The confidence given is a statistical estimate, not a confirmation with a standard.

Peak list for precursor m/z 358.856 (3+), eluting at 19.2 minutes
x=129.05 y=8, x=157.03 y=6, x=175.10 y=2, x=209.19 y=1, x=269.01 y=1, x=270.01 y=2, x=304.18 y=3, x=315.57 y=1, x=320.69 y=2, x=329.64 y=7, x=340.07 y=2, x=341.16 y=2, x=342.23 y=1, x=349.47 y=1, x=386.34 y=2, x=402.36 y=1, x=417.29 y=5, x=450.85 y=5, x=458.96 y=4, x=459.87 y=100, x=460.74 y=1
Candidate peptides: {"GVDRTEIER": "very high, 99%"}
Formula: C43H75N15O17
Calculated monoisotopic mass: 1073.5465 Da
Share of listed intensity explained: 82%
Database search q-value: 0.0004
Protein match: Elongation factor Tu (tuf, A0A1M5ZS90)
Organism: Butyrivibrio fibrisolvens
Observed mass: 1073.546 Da
Residues whose order the peaks leave open: D3-E6
Marked peaks: 175.10 [y1], 304.18 [y2], 417.29 [y3], 459.87 [y7^2], 340.07 [y8^3], 329.64 [b6^2], 320.69 [b6-H2O^2], 129.05 [a2]

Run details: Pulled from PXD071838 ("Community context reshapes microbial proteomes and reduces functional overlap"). Digested with trypsin. MS/MS fragmentation: CID. Low-resolution MS/MS; allow 0.5 m/z on fragment masses.